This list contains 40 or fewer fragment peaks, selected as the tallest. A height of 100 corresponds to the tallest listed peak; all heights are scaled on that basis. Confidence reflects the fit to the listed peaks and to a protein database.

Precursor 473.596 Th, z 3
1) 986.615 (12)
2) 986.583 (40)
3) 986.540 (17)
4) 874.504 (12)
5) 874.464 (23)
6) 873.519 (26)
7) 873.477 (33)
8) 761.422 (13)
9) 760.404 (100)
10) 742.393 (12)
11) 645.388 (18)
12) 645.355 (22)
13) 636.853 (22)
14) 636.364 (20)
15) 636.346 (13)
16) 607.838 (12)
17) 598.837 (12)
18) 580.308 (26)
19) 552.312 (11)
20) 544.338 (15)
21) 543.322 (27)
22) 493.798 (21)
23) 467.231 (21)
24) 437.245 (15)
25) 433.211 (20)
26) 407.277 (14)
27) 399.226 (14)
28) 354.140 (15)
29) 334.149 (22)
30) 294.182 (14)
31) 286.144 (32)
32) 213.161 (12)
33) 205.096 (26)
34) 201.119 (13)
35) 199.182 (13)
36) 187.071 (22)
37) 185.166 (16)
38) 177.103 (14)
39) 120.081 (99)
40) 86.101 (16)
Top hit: FGEVLIDTHLFK
How sure: very likely, 90%
Modified residues: none
Calculated mass: 1417.7606 Da
Share of listed intensity explained: 57%
Bond coverage: 7 of 11
Precursor neutral mass: 1417.766 Da
Fragment ions:
ion	m/z
y2	294.182
y6	760.404
y7	873.477
y7++	437.245
y8	986.583
y9++	543.322
y10++	607.838
y11++	636.346
b2	205.096
b4	433.211
y6-H2O	742.393
y10-H2O++	598.837
a2	177.103
VL-CO internal	185.166
GE internal	187.071
VL internal	213.161
DTH internal	354.140
GEVL internal	399.226
immonium F	120.081

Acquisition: Species: Homo sapiens. Sample conditions: strain: 585A1 induced pluripotent stem cell line; material: cells. Digested with trypsin. Note that the instrument was TripleTOF 5600.